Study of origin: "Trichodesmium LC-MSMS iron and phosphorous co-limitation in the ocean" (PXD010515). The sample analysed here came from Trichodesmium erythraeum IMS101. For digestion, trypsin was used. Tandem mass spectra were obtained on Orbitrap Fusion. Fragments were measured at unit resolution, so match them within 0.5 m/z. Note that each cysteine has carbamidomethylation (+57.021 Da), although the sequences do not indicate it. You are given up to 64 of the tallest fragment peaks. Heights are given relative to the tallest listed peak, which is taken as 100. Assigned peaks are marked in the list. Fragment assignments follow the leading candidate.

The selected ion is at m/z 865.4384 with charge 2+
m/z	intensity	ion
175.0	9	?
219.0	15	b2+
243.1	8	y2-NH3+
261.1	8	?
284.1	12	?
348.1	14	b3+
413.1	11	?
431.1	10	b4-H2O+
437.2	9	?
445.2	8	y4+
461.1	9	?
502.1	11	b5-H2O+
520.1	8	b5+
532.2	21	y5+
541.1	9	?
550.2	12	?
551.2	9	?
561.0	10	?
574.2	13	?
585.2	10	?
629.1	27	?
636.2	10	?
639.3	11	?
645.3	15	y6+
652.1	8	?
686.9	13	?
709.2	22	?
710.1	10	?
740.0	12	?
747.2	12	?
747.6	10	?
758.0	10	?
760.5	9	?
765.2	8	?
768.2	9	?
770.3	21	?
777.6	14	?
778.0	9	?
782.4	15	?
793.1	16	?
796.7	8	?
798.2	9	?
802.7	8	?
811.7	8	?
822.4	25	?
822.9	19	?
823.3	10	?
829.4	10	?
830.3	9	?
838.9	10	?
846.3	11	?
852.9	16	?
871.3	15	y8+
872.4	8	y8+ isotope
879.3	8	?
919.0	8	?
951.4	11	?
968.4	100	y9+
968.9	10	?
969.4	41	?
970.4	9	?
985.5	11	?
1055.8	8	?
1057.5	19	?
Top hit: M[Oxidation]AETAEIPPELSNAIK
Assignment confidence: very high
Elemental formula: C74H124N18O27S | Error: +1.1 ppm | Explained intensity: 27% | Cleavages seen: 8 of 15 | Source protein: Caffeoyl-CoA O-methyltransferase (Tery_2976, Q110E0) | Residues: 29-44 | Measured neutral mass: 1728.862 Da